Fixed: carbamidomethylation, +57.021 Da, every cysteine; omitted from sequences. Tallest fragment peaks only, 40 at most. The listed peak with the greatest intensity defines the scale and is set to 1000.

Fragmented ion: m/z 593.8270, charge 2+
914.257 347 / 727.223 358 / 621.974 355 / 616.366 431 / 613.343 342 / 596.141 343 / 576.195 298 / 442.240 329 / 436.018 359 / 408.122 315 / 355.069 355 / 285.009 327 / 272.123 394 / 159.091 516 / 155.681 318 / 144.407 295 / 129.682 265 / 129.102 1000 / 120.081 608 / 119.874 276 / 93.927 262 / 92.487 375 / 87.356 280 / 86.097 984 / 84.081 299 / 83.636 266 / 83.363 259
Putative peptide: GVDWIINEIK
Confidence in the match: 60%
Competing matches: none
Neutral mass: 1185.639 Da
Interpreted peaks: {"616.37": "y5", "272.12": "b3", "129.10": "a2", "84.08": "imm(K-NH3)", "86.10": "imm(L/I)", "159.09": "imm(W)"}

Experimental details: Sample organism: Sparus aurata. Sample details: material: liver; trial: overcrowding; time: 54 days. Protease: trypsin. Instrument | Q Exactive.